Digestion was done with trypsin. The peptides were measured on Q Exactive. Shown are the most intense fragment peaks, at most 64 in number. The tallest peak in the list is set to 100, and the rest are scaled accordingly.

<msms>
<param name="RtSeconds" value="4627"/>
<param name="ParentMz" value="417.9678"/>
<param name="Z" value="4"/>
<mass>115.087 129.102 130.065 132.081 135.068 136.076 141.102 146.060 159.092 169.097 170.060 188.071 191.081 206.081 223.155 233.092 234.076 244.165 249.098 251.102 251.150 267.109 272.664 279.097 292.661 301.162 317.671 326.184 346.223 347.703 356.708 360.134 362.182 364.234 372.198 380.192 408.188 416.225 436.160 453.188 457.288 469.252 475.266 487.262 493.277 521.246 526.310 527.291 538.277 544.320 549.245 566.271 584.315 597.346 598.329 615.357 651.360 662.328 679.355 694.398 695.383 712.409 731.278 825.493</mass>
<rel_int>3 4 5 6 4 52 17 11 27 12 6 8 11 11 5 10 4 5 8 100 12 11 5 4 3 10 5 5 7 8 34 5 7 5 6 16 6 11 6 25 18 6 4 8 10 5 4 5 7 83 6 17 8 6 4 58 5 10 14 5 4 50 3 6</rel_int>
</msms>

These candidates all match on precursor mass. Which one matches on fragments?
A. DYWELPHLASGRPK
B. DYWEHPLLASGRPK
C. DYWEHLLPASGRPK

C, peptide DYWEHLLPASGRPK. b and y ions matched: 6 for A, 7 for B and 10 for C.

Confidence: 0.99
Marked peaks: a2 = 251.102, y5 = 544.320, y6 = 615.357, imm Y = 136.076, y7 = 712.409, y7(2+) = 356.708, imm W = 159.092, internal WEH = 453.188, y4 = 457.288, internal PA-CO = 141.102, internal WEHL = 566.271, internal EHL = 380.192, internal PA = 169.097, internal HL = 251.150, internal EH = 267.109, internal SGR = 301.162, internal EHLL = 493.277, y7-H2O(2+) = 347.703, internal EH-H2O = 249.098, internal EHL-H2O = 362.182, internal PASGR = 469.252, y8 = 825.493, y6-H2O = 597.346, internal ASGR = 372.198, y2 = 244.165, internal HL-CO = 223.155, y5(2+) = 272.664, y5-NH3 = 527.291, internal HLL = 364.234, y7-H2O = 694.398, y1-H2O = 129.102, y7-NH3 = 695.383, y6-NH3 = 598.329, y5-H2O = 526.310, b2 = 279.097, b5 = 731.278